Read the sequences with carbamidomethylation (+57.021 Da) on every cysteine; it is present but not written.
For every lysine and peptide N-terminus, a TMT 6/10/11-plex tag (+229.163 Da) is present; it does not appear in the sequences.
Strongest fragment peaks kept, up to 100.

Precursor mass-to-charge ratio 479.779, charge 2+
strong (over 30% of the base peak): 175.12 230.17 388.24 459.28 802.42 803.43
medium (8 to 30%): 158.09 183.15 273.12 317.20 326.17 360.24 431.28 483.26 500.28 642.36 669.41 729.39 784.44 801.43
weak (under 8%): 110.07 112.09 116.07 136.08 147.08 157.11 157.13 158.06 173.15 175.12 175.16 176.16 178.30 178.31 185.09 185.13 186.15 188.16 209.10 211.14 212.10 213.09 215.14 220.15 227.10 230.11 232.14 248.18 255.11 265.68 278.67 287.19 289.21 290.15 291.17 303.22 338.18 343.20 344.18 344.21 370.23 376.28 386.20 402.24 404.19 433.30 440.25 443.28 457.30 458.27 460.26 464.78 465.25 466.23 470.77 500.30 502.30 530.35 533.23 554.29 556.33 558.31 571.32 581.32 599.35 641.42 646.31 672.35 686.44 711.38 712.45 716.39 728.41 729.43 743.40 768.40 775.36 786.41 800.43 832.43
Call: SAAPLDR - 0.98
Molecular formula: C38[13C]4H72N11[15N]O13 | Monoisotopic mass: 957.5446 Da | Share of listed intensity explained: 60% | Backbone bonds with an ion: 6 of 6 | Precursor neutral mass: 957.543 Da | Specificity: one end was not made by the enzyme
Peaks accounted for: {"b3": 459.28, "y1": 175.12, "b2": 388.24, "whole tag": 230.17, "y4-17": 483.26, "b6": 784.44, "a3": 431.28, "b1": 317.20, "PLD internal": 326.17, "y6": 642.36, "y2-17": 273.12, "b5": 669.41, "y4": 500.28, "a2": 360.24, "y1-17": 158.09, "PL-28 internal": 183.15, "a5": 641.42, "a1": 289.21, "PL internal": 211.14, "y5": 571.32, "b4": 556.33, "y2": 290.15, "b2-18": 370.23, "precursor-18^2+": 470.77, "y5-17": 554.29, "y1-18": 157.11, "imm(R-17)": 112.09, "y3-17": 386.20}

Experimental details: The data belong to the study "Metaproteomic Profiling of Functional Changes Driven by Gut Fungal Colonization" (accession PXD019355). Sampled organism(s): Mus musculus. Peptides were produced with trypsin as the protease. Fragment spectra were generated by HCD and measured on Orbitrap Fusion Lumos.